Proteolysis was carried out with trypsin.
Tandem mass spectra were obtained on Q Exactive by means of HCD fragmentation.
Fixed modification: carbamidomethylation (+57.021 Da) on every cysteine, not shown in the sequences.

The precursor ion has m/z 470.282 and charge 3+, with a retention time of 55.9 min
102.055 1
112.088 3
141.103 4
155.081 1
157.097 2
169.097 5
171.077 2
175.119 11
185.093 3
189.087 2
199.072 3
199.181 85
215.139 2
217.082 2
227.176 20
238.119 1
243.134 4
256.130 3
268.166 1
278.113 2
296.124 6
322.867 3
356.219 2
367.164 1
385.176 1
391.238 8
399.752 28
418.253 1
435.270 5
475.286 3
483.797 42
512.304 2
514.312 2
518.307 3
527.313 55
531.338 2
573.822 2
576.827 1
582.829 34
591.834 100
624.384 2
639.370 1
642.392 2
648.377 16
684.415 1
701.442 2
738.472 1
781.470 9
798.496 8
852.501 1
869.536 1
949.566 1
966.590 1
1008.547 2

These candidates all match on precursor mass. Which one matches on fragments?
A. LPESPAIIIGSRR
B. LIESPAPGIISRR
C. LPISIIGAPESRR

Candidate B: LIESPAPGIISRR.

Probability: 99%
What each peak is: 102.055 immonium E, 112.088 immonium R-NH3, 141.103 internal PA-CO, 155.081 internal PG, 157.097 internal SP-CO, 169.097 internal PA, 175.119 y1, 185.093 internal SP, 189.087 internal ES-CO, 199.072 internal ES-H2O, 199.181 a2, 215.139 internal IE-CO, 217.082 internal ES, 227.176 b2, 238.119 internal SPA-H2O, 243.134 internal IE, 256.130 internal SPA, 268.166 internal PGI, 356.219 b3, 391.238 y7-NH3^2+, 399.752 y7^2+, 418.253 y3, 435.270 y8^2+, 475.286 y9-NH3^2+, 483.797 y9^2+, 514.312 y4-NH3, 518.307 y10-H2O^2+, 527.313 y10^2+, 531.338 y4, 582.829 y11-H2O^2+, 591.834 y11^2+, 624.384 internal PGIISR, 639.370 y12-H2O^2+, 648.377 y12^2+, 684.415 y6-NH3, 701.442 y6, 781.470 y7-NH3, 798.496 y7, 852.501 y8-NH3, 869.536 y8, 949.566 y9-NH3, 966.590 y9